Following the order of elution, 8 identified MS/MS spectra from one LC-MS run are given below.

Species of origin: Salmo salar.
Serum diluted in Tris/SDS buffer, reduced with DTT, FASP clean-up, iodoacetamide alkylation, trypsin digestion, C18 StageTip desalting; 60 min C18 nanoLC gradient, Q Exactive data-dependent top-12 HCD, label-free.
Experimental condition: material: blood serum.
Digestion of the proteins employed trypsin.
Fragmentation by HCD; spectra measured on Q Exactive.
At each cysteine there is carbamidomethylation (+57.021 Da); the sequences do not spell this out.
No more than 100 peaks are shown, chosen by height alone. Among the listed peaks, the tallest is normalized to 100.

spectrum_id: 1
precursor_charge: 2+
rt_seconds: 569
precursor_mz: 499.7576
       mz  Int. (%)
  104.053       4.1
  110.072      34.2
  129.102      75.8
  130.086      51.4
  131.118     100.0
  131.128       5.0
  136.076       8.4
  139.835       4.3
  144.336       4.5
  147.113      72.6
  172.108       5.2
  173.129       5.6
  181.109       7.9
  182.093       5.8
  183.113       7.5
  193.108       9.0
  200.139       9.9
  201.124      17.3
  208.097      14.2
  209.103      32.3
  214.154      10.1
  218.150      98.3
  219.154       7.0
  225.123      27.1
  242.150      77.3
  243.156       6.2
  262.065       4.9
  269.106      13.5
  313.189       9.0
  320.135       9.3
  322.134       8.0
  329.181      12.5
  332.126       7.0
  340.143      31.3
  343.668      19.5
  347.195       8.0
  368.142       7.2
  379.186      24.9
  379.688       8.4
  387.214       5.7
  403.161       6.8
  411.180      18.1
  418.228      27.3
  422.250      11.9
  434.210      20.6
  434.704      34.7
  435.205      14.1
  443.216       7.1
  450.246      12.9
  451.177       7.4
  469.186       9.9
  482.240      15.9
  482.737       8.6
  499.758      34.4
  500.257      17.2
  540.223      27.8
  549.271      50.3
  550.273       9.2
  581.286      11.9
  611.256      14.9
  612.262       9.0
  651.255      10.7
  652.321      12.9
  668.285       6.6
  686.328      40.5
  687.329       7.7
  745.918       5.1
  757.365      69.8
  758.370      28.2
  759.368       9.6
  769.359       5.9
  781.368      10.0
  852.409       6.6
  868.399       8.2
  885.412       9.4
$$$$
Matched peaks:
* 147.113 = y1
* 218.150 = y2
* 347.195 = y3
* 418.228 = y4
* 549.271 = y5
* 686.328 = y6
* 343.668 = y6²⁺
* 757.365 = y7
* 379.186 = y7²⁺
* 443.216 = y8²⁺
* 242.150 = b2
* 313.189 = b3
* 450.246 = b4
* 581.286 = b5
* 652.321 = b6
* 781.368 = b7
* 852.409 = b8
* 129.102 = y1-H2O
* 130.086 = y1-NH3
* 200.139 = y2-H2O
* 201.124 = y2-NH3
* 329.181 = y3-H2O
* 868.399 = y8-NH3
* 434.210 = y8-H2O²⁺
* 434.704 = y8-NH3²⁺
* 225.123 = b2-NH3
* 214.154 = a2
* 422.250 = a4
* 499.758 = parent²⁺
* 181.109 = int AH-CO
* 209.103 = int AH
* 269.106 = int HM
* 332.126 = int MAE
* 340.143 = int AHM
* 403.161 = int MAEA
* 411.180 = int AHMA
* 469.186 = int HMAE
* 104.053 = imm. M
* 110.072 = imm. H
* 219.154 = y2 isotope
* 243.156 = b2 isotope
* 379.688 = y7²⁺ isotope
* 435.205 = y8-NH3²⁺ isotope
* 500.257 = parent²⁺ isotope
* 550.273 = y5 isotope
* 687.329 = y6 isotope
* 758.370 = y7 isotope
* 759.368 = y7 2nd isotope
Candidate: LQAHMAEAK
Estimated probability: 99%
Calculated mass: 997.5015 Da | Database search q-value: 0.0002 | Protein: Apolipoprotein Ea (apoea, A0A1S3M355) | Position in protein: 109-117 | Taxon: Salmo salar | Measured neutral mass: 997.501 Da

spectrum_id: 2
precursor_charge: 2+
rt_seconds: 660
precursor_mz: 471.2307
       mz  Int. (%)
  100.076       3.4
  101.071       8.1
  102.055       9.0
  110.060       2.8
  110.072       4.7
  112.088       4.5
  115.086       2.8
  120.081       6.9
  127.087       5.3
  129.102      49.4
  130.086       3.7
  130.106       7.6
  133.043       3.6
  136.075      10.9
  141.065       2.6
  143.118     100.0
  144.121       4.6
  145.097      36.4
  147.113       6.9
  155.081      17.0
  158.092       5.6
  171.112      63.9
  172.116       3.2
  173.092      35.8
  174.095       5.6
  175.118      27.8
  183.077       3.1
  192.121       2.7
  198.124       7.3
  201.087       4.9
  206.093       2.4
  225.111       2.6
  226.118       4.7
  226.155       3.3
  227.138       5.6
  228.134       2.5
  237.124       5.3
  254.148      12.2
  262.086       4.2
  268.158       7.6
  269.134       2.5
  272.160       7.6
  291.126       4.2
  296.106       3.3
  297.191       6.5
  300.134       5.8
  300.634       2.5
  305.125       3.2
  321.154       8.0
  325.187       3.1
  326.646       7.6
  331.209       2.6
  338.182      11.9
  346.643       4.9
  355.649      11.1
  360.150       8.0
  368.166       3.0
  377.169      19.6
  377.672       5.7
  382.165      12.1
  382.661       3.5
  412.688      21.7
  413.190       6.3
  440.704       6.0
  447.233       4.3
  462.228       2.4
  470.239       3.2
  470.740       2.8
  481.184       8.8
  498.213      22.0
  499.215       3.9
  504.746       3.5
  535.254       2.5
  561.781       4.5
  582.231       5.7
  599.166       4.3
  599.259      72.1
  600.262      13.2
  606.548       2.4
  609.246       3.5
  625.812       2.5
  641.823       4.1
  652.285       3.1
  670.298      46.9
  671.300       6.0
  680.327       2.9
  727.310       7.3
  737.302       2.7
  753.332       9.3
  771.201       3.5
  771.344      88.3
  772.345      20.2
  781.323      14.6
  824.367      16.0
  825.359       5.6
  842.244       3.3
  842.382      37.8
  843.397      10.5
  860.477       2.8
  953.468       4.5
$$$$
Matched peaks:
* 175.118 = y1
* 338.182 = y2
* 498.213 = y3
* 599.259 = y4
* 300.134 = y4²⁺
* 670.298 = y5
* 771.344 = y6
* 842.382 = y7
* 171.112 = b2
* 272.160 = b3
* 158.092 = y1-NH3
* 321.154 = y2-NH3
* 481.184 = y3-NH3
* 582.231 = y4-NH3
* 291.126 = y4-H2O²⁺
* 652.285 = y5-H2O
* 326.646 = y5-H2O²⁺
* 753.332 = y6-H2O
* 377.169 = y6-H2O²⁺
* 824.367 = y7-H2O
* 825.359 = y7-NH3
* 412.688 = y7-H2O²⁺
* 254.148 = b3-H2O
* 325.187 = b4-H2O
* 143.118 = a2
* 145.097 = int AT-CO
* 155.081 = int AT-H2O
* 173.092 = int AT
* 262.086 = int TC
* 112.088 = imm. R-NH3
* 133.043 = imm. C(cam)
* 136.075 = imm. Y
* 144.121 = a2 isotope
* 172.116 = b2 isotope
* 174.095 = int AT isotope
* 300.634 = y4²⁺ isotope
* 377.672 = y6-H2O²⁺ isotope
* 413.190 = y7-H2O²⁺ isotope
* 499.215 = y3 isotope
* 600.262 = y4 isotope
* 671.300 = y5 isotope
* 772.345 = y6 isotope
Candidate: VATATCYR
Estimated probability: 99%
Calculated mass: 940.4437 Da | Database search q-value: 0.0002 | Protein: LOW QUALITY PROTEIN: complement factor I (cfi, A0ABM3EF61) | Position in protein: 299-306 | Taxon: Salmo salar | Measured neutral mass: 940.447 Da

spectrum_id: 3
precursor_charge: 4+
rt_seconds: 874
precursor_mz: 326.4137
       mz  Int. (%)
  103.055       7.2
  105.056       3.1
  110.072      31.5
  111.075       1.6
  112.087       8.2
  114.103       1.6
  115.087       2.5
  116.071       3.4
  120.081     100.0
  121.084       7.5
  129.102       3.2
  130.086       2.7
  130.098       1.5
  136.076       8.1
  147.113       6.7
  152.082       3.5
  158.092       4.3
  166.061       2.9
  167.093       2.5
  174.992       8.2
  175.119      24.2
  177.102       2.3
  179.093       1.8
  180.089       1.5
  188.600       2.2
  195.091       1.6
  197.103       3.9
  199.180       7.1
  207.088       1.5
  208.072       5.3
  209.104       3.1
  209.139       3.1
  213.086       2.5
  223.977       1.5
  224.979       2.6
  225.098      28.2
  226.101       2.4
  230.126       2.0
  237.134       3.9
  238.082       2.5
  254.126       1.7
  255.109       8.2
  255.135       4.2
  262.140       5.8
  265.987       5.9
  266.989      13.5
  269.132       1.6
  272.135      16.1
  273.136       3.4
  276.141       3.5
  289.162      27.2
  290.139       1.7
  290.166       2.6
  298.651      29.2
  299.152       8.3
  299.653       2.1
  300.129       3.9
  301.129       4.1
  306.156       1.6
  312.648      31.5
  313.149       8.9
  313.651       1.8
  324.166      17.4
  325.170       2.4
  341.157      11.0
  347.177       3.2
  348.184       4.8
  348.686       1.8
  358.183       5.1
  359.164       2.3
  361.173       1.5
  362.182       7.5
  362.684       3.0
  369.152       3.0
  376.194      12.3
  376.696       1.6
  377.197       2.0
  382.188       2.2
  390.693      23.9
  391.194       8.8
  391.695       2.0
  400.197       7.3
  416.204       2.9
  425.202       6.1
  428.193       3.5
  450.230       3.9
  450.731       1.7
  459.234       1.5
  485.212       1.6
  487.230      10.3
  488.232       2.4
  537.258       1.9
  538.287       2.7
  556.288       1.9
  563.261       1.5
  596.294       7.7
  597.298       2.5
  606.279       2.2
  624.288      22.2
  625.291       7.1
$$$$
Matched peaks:
* 175.119 = y1
* 289.162 = y2
* 376.194 = y3
* 188.600 = y3²⁺
* 225.098 = b2
* 324.166 = b3
* 487.230 = b4
* 624.288 = b5
* 312.648 = b5²⁺
* 362.182 = b6²⁺
* 390.693 = b7²⁺
* 158.092 = y1-NH3
* 272.135 = y2-NH3
* 358.183 = y3-H2O
* 359.164 = y3-NH3
* 180.089 = y3-NH3²⁺
* 563.261 = y5-NH3
* 400.197 = y7-NH3²⁺
* 207.088 = b2-H2O
* 306.156 = b3-H2O
* 606.279 = b5-H2O
* 197.103 = a2
* 459.234 = a4
* 596.294 = a5
* 209.139 = int HV-CO
* 237.134 = int HV
* 273.136 = int YH-CO
* 301.129 = int YH
* 391.194 = int VGFS
* 537.258 = int HVYH
* 110.072 = imm. H
* 112.087 = imm. R-NH3
* 120.081 = imm. F
* 136.076 = imm. Y
* 111.075 = imm. H isotope
* 121.084 = imm. F isotope
* 226.101 = b2 isotope
* 290.166 = y2 isotope
* 313.149 = b5²⁺ isotope
* 313.651 = b5²⁺ 2nd isotope
* 325.170 = b3 isotope
* 362.684 = b6²⁺ isotope
* 377.197 = y3 isotope
* 488.232 = b4 isotope
* 597.298 = a5 isotope
* 625.291 = b5 isotope
Candidate: SHVYHVGFSNR
Estimated probability: 99%
Calculated mass: 1301.6265 Da | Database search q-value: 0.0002 | Protein: Alpha-2-macroglobulin (LOC106580921, A0A1S3NRT6) | Position in protein: 711-721 | Taxon: Salmo salar | Measured neutral mass: 1301.626 Da

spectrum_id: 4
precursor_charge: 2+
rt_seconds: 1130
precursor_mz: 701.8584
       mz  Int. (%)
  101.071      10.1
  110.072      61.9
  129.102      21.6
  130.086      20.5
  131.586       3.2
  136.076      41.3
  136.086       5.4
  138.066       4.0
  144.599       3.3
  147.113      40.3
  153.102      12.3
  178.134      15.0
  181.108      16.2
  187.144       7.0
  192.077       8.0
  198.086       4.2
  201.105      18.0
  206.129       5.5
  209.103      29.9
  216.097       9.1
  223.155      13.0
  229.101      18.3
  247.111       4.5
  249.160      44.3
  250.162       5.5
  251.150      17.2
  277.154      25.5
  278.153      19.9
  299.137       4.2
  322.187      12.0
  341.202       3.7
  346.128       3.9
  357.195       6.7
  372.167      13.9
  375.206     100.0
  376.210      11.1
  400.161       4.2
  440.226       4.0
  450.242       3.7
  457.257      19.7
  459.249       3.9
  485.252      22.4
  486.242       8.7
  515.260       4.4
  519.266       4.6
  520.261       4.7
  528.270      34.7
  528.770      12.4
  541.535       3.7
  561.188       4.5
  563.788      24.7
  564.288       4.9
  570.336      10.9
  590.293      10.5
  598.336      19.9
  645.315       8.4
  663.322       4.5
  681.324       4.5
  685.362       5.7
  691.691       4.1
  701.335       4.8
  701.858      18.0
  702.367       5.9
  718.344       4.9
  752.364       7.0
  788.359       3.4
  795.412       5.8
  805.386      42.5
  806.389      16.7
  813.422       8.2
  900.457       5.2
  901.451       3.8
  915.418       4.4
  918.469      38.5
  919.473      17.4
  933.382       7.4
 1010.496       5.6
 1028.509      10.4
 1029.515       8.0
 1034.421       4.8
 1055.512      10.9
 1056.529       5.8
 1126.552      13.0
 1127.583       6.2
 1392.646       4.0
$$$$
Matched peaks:
* 147.113 = y1
* 278.153 = y2
* 375.206 = y3
* 590.293 = y5
* 718.344 = y6
* 805.386 = y7
* 918.469 = y8
* 1055.512 = y9
* 528.270 = y9²⁺
* 1126.552 = y10
* 563.788 = y10²⁺
* 645.315 = y11²⁺
* 277.154 = b2
* 485.252 = b4
* 598.336 = b5
* 685.362 = b6
* 813.422 = b7
* 900.457 = b8
* 1028.509 = b9
* 129.102 = y1-H2O
* 130.086 = y1-NH3
* 357.195 = y3-H2O
* 486.242 = y4-NH3
* 788.359 = y7-NH3
* 519.266 = y9-H2O²⁺
* 795.412 = b7-H2O
* 1010.496 = b9-H2O
* 249.160 = a2
* 457.257 = a4
* 570.336 = a5
* 701.858 = parent²⁺
* 181.108 = int AH-CO
* 198.086 = int SQ-H2O
* 201.105 = int PM-CO
* 209.103 = int AH
* 216.097 = int SQ
* 223.155 = int HL-CO
* 229.101 = int PM
* 251.150 = int HL
* 322.187 = int AHL
* 372.167 = int YAH
* 101.071 = imm. Q
* 110.072 = imm. H
* 136.076 = imm. Y
* 250.162 = a2 isotope
* 376.210 = y3 isotope
* 528.770 = y9²⁺ isotope
* 564.288 = y10²⁺ isotope
* 806.389 = y7 isotope
* 919.473 = y8 isotope
* 1029.515 = b9 isotope
Candidate: LYAHLSQSQPMK
Estimated probability: 99%
Calculated mass: 1401.7075 Da | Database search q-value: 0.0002 | Protein: Plasma protease C1 inhibitor (LOC106602690, A0A1S3RGH0) | Position in protein: 263-274 | Taxon: Salmo salar | Measured neutral mass: 1401.702 Da

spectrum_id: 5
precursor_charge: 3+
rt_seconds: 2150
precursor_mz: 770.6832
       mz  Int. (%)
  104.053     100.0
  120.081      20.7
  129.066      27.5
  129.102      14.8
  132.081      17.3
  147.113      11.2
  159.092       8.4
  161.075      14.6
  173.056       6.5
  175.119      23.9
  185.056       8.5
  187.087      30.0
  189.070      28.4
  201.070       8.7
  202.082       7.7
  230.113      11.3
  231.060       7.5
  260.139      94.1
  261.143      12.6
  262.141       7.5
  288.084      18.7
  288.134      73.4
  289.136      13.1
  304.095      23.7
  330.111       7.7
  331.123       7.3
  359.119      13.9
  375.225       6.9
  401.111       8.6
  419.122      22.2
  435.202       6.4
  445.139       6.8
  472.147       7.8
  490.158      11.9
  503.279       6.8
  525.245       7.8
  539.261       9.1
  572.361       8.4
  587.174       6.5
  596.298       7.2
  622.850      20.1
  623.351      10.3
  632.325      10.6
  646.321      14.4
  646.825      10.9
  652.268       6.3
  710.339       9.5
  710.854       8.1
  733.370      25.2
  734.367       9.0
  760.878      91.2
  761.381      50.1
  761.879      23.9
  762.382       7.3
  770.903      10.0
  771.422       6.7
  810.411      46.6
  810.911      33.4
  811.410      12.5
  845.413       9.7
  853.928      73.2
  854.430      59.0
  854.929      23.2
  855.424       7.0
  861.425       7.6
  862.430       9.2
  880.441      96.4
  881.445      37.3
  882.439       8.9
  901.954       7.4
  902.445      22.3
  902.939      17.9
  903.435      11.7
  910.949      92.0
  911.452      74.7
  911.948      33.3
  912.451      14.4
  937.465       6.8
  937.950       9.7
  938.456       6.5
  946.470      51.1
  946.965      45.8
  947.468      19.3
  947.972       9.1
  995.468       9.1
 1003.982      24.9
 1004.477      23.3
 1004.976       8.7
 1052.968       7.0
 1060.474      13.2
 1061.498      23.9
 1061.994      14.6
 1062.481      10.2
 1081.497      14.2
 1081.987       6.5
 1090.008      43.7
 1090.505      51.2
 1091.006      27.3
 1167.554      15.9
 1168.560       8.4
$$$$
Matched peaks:
* 175.119 = y1
* 572.361 = y5
* 861.425 = y7
* 539.261 = y9²⁺
* 646.321 = y11²⁺
* 760.878 = y13²⁺
* 810.411 = y14²⁺
* 853.928 = y15²⁺
* 910.949 = y16²⁺
* 946.470 = y17²⁺
* 1003.982 = y18²⁺
* 1061.498 = y19²⁺
* 1090.008 = y20²⁺
* 189.070 = b2
* 304.095 = b3
* 419.122 = b4
* 490.158 = b5
* 1060.474 = y9-NH3
* 845.413 = y15-NH3²⁺
* 901.954 = y16-H2O²⁺
* 902.445 = y16-NH3²⁺
* 937.465 = y17-H2O²⁺
* 937.950 = y17-NH3²⁺
* 995.468 = y18-NH3²⁺
* 1052.968 = y19-NH3²⁺
* 1081.497 = y20-NH3²⁺
* 401.111 = b4-H2O
* 472.147 = b5-H2O
* 587.174 = b6-NH3
* 161.075 = a2
* 129.066 = int AG
* 173.056 = int GD
* 202.082 = int NS
* 230.113 = int TQ
* 231.060 = int DD
* 288.084 = int GDD
* 359.119 = int GDDA
* 104.053 = imm. M
* 646.825 = y11²⁺ isotope
* 761.381 = y13²⁺ isotope
* 761.879 = y13²⁺ 2nd isotope
* 762.382 = y13²⁺ 3rd isotope
* 810.911 = y14²⁺ isotope
* 811.410 = y14²⁺ 2nd isotope
* 854.430 = y15²⁺ isotope
* 854.929 = y15²⁺ 2nd isotope
* 855.424 = y15²⁺ 3rd isotope
* 902.939 = y16-NH3²⁺ isotope
* 903.435 = y16-NH3²⁺ 2nd isotope
* 911.452 = y16²⁺ isotope
* 911.948 = y16²⁺ 2nd isotope
* 912.451 = y16²⁺ 3rd isotope
* 938.456 = y17-NH3²⁺ isotope
* 946.965 = y17²⁺ isotope
* 947.468 = y17²⁺ 2nd isotope
* 947.972 = y17²⁺ 3rd isotope
* 1004.477 = y18²⁺ isotope
* 1004.976 = y18²⁺ 2nd isotope
* 1061.994 = y19²⁺ isotope
* 1090.505 = y20²⁺ isotope
* 1091.006 = y20²⁺ 2nd isotope
Candidate: MGDDANSVTQTLSECEAGLRR
Estimated probability: 99%
Calculated mass: 2309.0376 Da | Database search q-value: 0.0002 | Protein: Complement component C7 (CO7, B5X0R1) | Position in protein: 809-829 | Taxon: Salmo salar | Measured neutral mass: 2309.028 Da

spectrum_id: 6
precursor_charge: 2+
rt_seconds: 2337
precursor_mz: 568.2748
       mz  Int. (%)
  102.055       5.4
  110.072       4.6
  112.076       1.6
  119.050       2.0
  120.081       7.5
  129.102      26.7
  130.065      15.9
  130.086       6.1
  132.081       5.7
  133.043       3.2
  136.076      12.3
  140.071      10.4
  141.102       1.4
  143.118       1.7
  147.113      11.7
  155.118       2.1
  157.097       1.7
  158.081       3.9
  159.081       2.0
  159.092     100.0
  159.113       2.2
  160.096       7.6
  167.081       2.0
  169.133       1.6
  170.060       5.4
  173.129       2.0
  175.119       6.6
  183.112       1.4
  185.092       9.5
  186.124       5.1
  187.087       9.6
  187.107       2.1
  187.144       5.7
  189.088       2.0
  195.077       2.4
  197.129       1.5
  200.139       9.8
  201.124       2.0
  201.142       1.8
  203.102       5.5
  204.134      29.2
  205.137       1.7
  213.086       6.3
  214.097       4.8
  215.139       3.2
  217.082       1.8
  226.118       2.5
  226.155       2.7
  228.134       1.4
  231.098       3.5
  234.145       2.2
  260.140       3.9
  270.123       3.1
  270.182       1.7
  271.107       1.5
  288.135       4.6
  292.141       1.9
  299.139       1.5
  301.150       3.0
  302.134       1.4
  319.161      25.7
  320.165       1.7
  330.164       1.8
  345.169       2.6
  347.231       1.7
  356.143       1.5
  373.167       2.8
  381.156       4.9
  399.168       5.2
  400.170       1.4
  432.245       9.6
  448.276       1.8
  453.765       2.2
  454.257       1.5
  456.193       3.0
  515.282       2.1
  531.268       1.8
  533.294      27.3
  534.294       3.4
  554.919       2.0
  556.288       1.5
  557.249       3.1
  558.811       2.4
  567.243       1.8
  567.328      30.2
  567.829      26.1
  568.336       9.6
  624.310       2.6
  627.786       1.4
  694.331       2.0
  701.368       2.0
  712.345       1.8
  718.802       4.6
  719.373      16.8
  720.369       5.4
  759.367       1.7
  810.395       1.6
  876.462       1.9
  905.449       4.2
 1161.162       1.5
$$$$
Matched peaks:
* 147.113 = y1
* 204.134 = y2
* 319.161 = y3
* 432.245 = y4
* 533.294 = y5
* 719.373 = y6
* 905.449 = y7
* 231.098 = b2
* 129.102 = y1-H2O
* 130.086 = y1-NH3
* 186.124 = y2-H2O
* 187.107 = y2-NH3
* 301.150 = y3-H2O
* 302.134 = y3-NH3
* 515.282 = y5-H2O
* 701.368 = y6-H2O
* 213.086 = b2-H2O
* 399.168 = b3-H2O
* 102.055 = a1
* 203.102 = a2
* 187.144 = int TI-CO
* 197.129 = int TI-H2O
* 215.139 = int TI
* 260.140 = int TW-CO
* 270.123 = int TW-H2O
* 288.135 = int TW
* 330.164 = int TID
* 345.169 = int WW-CO
* 373.167 = int WW
* 159.092 = imm. W
* 160.096 = imm. W isotope
* 205.137 = y2 isotope
* 320.165 = y3 isotope
* 400.170 = b3-H2O isotope
* 534.294 = y5 isotope
Candidate: ETWWTIDGK
Estimated probability: 99%
Calculated mass: 1134.5346 Da | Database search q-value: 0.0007 | Protein: Interleukin 1 receptor accessory protein (il-1racp, Q70YG5) | Position in protein: 294-302 | Taxon: Salmo salar | Measured neutral mass: 1134.535 Da

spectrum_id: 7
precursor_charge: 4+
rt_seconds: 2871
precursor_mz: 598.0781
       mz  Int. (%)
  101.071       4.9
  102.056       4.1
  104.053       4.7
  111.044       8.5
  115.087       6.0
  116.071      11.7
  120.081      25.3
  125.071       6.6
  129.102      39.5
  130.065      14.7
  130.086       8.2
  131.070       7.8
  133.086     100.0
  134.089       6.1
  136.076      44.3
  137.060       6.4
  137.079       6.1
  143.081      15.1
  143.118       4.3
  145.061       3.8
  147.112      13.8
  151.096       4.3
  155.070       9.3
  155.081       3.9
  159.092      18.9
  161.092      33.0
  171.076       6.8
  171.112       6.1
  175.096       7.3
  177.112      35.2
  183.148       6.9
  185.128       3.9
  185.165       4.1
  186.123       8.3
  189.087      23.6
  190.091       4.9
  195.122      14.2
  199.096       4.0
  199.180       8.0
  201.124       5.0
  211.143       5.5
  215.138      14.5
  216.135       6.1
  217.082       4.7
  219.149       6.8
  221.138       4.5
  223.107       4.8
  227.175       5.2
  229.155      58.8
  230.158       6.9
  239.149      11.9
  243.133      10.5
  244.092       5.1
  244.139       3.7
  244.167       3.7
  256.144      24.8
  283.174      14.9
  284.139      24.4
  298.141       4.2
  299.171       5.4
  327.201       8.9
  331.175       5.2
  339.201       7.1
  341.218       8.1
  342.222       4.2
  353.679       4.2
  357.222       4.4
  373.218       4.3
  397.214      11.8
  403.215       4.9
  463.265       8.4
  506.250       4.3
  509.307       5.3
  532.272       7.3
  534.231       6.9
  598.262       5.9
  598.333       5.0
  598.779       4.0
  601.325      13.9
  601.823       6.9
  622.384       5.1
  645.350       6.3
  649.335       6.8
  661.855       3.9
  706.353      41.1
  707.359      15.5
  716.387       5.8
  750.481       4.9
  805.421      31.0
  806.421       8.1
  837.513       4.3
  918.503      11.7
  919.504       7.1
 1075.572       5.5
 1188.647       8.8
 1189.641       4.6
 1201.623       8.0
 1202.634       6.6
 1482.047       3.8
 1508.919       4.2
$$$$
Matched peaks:
* 147.112 = y1
* 463.265 = y4
* 649.335 = y6
* 706.353 = y7
* 353.679 = y7²⁺
* 805.421 = y8
* 403.215 = y8²⁺
* 918.503 = y9
* 1201.623 = y11
* 601.325 = y11²⁺
* 189.087 = b2
* 284.139 = b5²⁺
* 1075.572 = b10
* 1188.647 = b11
* 129.102 = y1-H2O
* 130.086 = y1-NH3
* 171.076 = b2-H2O
* 161.092 = a2
* 244.092 = int GGE
* 299.171 = int IQG
* 327.201 = int LVGG
* 339.201 = int PIQ
* 509.307 = int PIQGL
* 101.071 = imm. Q
* 102.056 = imm. E
* 104.053 = imm. M
* 136.076 = imm. Y
* 159.092 = imm. W
* 137.079 = imm. Y isotope
* 190.091 = b2 isotope
* 601.823 = y11²⁺ isotope
* 707.359 = y7 isotope
* 806.421 = y8 isotope
* 919.504 = y9 isotope
* 1189.641 = b11 isotope
* 1202.634 = y11 isotope
Candidate: TSYSKPIQGLLPWLVGGEMGKK
Estimated probability: 90%
Calculated mass: 2388.2875 Da | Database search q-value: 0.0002 | Protein: Vitamin K-dependent protein C (proc, A0A1S3LUK3) | Position in protein: 181-202 | Taxon: Salmo salar | Measured neutral mass: 2388.283 Da

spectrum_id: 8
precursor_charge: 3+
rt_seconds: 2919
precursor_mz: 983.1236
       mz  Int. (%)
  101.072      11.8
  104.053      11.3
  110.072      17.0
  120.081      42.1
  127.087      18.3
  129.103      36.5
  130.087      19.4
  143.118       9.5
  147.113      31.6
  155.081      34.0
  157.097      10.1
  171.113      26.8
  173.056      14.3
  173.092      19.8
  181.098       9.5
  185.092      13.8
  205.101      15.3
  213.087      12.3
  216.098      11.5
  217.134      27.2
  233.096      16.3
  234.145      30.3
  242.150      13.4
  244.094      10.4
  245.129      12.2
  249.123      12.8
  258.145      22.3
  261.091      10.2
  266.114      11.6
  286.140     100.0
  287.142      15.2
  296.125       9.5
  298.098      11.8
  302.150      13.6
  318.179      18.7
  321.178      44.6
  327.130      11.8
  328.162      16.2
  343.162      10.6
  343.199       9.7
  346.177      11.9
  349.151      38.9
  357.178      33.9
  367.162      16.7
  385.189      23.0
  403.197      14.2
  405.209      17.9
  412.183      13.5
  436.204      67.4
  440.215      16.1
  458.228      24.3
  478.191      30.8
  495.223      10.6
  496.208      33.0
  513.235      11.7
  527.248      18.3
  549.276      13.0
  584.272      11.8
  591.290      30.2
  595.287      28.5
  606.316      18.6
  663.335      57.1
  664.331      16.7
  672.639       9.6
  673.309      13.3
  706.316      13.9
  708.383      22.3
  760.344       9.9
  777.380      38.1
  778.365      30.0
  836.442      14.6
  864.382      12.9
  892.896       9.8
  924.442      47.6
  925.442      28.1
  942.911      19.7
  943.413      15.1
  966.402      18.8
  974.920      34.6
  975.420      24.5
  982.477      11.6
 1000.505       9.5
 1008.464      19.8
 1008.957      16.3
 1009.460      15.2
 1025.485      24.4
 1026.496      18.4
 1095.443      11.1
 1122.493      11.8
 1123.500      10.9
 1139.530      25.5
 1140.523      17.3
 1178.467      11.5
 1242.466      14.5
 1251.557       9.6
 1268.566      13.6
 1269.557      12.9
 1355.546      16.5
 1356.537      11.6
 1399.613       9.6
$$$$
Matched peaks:
* 147.113 = y1
* 234.145 = y2
* 321.178 = y3
* 436.204 = y4
* 606.316 = y6
* 663.335 = y7
* 777.380 = y8
* 924.442 = y9
* 1025.485 = y10
* 1139.530 = y11
* 1268.566 = y12
* 1399.613 = y13
* 173.056 = b2
* 286.140 = b3
* 357.178 = b4
* 458.228 = b5
* 129.103 = y1-H2O
* 130.087 = y1-NH3
* 760.344 = y8-NH3
* 1008.464 = y10-NH3
* 1122.493 = y11-NH3
* 1251.557 = y12-NH3
* 864.382 = y16-NH3²⁺
* 892.896 = y17-NH3²⁺
* 440.215 = b5-H2O
* 527.248 = b6-H2O
* 584.272 = b7-H2O
* 1000.505 = b11-H2O
* 258.145 = a3
* 127.087 = int GP-CO
* 143.118 = int GL-CO
* 155.081 = int GP
* 171.113 = int GL
* 173.092 = int AT
* 205.101 = int TM-CO
* 216.098 = int NT
* 217.134 = int PF-CO
* 233.096 = int TM
* 242.150 = int LQ
* 244.094 = int EN
* 245.129 = int PF
* 249.123 = int FT
* 261.091 = int ME
* 302.150 = int GPF
* 343.162 = int GGID
* 343.199 = int TLQ
* 346.177 = int PFT
* 403.197 = int GPFT
* 101.072 = imm. Q
* 104.053 = imm. M
* 120.081 = imm. F
* 287.142 = b3 isotope
* 925.442 = y9 isotope
* 1009.460 = y10-NH3 isotope
* 1026.496 = y10 isotope
* 1123.500 = y11-NH3 isotope
Candidate: DGLATSGTTTLQGPFTMENTFNGGIDSSK
Estimated probability: 99%
Calculated mass: 2946.3553 Da | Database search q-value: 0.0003 | Measured neutral mass: 2946.349 Da
Apparently also in the isolation window: QGPTEVLM[Oxidation]EMEDWSGNK [z=2] - y3 318.179, y4 405.209, b5 513.235, y5 591.290, y6 706.316, y8 966.402, y9 1095.443